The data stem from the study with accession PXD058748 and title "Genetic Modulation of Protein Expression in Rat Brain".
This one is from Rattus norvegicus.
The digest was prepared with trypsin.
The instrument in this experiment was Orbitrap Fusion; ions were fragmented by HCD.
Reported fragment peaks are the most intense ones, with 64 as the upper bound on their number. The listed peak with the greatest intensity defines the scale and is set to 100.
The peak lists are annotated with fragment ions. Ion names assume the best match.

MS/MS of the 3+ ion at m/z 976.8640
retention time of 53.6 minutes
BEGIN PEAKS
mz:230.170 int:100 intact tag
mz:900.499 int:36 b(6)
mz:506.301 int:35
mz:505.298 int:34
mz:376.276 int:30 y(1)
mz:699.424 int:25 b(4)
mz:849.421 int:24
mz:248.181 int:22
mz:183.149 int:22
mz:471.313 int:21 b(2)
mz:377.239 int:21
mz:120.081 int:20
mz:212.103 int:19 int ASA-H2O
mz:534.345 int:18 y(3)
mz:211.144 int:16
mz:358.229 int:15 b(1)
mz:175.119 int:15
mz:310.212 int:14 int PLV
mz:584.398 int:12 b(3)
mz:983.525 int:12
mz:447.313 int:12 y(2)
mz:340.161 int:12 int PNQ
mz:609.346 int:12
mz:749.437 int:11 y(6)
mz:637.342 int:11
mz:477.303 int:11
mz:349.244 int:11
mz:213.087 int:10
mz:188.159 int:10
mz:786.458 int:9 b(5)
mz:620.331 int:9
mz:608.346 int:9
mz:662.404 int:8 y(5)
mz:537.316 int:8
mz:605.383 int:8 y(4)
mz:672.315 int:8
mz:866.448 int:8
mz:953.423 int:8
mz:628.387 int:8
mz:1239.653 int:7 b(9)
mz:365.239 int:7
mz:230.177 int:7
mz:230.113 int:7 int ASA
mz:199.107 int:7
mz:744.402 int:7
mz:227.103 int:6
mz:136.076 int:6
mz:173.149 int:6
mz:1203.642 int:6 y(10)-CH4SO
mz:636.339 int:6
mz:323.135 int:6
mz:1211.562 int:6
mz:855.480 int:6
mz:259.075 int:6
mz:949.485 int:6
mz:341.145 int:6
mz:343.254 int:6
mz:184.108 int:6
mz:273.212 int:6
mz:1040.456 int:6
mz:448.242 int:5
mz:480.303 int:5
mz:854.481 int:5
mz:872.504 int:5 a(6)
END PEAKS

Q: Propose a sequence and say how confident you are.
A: (tmt)-QLIDSNPNQPLVILEM(ox)ESGASAK(tmt), high, 99%

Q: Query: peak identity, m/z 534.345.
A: The signal at m/z 534.345 is annotated y(3): the last 3 residues (SAK), charge 1+.

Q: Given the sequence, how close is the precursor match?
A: Calculation gives m/z 976.8633, hence an error of +0.8 ppm.

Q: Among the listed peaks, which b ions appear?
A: b1, b2, b3, b4, b5, b6 and b9.

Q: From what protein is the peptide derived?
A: Alanine--tRNA ligase, cytoplasmic (Aars1, P50475), residues 847 to 869.